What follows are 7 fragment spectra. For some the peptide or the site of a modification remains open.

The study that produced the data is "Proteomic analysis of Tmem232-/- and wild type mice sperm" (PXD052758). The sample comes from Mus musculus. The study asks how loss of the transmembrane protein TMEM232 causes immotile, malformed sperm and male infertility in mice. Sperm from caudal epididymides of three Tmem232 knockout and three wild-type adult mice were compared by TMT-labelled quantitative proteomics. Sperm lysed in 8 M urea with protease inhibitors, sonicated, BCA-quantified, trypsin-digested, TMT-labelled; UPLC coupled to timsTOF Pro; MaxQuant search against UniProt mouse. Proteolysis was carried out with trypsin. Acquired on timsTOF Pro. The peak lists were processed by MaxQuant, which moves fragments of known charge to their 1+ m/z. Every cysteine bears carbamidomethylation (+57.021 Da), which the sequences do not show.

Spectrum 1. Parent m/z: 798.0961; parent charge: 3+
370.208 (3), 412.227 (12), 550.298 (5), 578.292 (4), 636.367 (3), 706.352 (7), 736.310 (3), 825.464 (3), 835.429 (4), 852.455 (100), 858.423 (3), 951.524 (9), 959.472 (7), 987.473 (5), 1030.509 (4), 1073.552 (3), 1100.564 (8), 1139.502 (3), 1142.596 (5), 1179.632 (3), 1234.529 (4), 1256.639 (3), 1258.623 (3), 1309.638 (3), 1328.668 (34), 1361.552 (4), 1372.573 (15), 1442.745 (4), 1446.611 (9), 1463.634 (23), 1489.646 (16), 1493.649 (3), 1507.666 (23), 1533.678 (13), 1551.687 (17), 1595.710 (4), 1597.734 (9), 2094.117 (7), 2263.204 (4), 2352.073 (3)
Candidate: AGGLATTGDKDILDIVPTEIHQK
Estimated probability: 0.90
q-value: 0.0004
Annotation:
y3 +HQK: 412.227
y7: 852.455
y8 +V: 951.524
y10 +DI: 1179.632
y19: 2094.117
b5: 370.208
b11: 987.473
b12 +I: 1100.564
b14 +LD: 1328.668
y7-NH3: 835.429
a11: 959.472
internal PTEIH: 578.292
internal PTEIHQ: 706.352

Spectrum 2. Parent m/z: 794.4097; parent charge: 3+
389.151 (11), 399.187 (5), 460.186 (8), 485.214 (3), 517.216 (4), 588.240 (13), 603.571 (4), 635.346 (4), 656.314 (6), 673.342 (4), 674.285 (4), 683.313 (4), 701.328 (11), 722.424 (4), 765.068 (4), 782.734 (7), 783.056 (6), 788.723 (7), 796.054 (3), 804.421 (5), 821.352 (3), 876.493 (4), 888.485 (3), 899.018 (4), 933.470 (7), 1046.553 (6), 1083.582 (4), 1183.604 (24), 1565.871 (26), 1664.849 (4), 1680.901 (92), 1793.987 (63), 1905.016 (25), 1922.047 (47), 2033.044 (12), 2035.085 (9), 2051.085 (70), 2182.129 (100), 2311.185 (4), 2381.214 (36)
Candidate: no reliable match

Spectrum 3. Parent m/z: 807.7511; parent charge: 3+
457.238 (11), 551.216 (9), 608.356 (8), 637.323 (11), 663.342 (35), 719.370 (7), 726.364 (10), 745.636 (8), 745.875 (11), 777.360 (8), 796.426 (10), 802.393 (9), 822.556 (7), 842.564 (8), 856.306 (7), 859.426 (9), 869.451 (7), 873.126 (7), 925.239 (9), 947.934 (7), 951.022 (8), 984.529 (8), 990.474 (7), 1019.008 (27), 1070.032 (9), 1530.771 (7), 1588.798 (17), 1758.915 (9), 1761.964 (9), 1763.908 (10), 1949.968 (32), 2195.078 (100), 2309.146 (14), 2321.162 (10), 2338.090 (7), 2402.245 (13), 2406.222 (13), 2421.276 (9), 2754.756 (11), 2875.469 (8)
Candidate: LLGTSADVDIHHLASLDPEVYR
Estimated probability: 0.90
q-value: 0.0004
Organism: Mus musculus
Annotation:
y5: 663.342
y15: 1763.908
y17 +AD: 1949.968
y18++ +S: 1019.008
y20 +GT: 2195.078
b15: 1530.771
b17 +LD: 1758.915

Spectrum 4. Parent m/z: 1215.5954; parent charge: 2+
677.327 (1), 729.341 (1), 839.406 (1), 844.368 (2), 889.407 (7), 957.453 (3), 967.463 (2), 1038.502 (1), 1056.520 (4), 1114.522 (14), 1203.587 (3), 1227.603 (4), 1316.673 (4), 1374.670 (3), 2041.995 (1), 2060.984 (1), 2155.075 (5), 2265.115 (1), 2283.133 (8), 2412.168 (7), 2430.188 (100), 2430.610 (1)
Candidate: AQGLTEEDIVFLPQPDKCIQE
Estimated probability: 0.99
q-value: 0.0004
Organism: Mus musculus
Annotation:
y5: 677.327
y7 +PD: 889.407
y9 +PQ: 1114.522
y10 +L: 1227.603
y11 +F: 1374.670
y17: 2060.984
b7: 729.341
b8 +D: 844.368
b9 +I: 957.453
b10 +V: 1056.520
b11 +F: 1203.587
b12 +L: 1316.673
b18: 2041.995
b19 +I: 2155.075
b20 +Q: 2283.133
b10-H2O: 1038.502
b20-H2O: 2265.115
p: 2430.188

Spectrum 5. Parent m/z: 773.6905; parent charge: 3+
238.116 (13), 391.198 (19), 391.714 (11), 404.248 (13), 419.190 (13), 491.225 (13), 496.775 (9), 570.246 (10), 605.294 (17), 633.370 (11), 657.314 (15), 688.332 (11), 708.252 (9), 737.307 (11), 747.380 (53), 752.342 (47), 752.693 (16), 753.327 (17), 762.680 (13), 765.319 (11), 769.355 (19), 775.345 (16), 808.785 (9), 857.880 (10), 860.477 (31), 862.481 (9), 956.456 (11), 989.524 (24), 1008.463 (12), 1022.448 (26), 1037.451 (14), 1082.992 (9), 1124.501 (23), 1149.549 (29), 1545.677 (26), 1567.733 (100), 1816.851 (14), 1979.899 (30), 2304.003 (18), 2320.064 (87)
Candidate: FKDDVM(+15.99)PGTYCEIDLDKEK
Estimated probability: 0.99
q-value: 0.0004
Organism: Mus musculus
Annotation:
y3 +KEK: 404.248
y6 +DLD: 747.380
y7 +I: 860.477
y8 +E: 989.524
y9 +C: 1149.549
y13: 1567.733
y14++ +M(+15.99): 857.880
b3 +FKD: 391.198
b5 +DV: 605.294
b6 +M(+15.99): 752.342
b17++: 1022.448
y17-CH4SO: 1979.899
b6-CH4SO: 688.332
internal PGTY: 419.190

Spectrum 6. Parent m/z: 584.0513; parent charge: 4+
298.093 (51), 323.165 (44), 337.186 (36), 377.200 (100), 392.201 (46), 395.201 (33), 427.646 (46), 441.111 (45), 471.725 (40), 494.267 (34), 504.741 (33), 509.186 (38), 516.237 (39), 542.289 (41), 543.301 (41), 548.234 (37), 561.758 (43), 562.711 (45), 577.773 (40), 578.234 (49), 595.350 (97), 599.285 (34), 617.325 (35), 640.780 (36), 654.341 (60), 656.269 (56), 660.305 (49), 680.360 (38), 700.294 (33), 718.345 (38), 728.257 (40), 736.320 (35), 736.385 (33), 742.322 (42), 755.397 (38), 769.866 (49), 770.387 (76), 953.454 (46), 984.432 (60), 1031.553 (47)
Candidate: LAKPGQVTPNCHYLTYITEK
Estimated probability: 0.60
Annotation:
y3 +TEK: 377.200
y12++: 769.866
b6: 595.350
y6-H2O: 736.385
y16-H2O++: 953.454

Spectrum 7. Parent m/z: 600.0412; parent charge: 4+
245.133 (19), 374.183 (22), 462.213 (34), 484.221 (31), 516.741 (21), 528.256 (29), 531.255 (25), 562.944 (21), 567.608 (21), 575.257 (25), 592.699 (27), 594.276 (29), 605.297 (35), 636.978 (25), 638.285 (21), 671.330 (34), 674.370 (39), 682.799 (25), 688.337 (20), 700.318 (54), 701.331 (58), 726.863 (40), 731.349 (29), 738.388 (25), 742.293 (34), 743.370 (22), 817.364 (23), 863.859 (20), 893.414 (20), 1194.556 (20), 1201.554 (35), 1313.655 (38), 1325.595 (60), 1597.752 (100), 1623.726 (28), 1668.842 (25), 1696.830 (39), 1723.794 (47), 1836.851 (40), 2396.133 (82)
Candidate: AREDLDVFKEHHDMLVAEDK
Estimated probability: 0.90
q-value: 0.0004
Organism: Mus musculus
Annotation:
y4: 462.213
y6 +LV: 674.370
y10: 1194.556
b6: 700.318
b14: 1723.794
b14+++: 575.257
b15 +L: 1836.851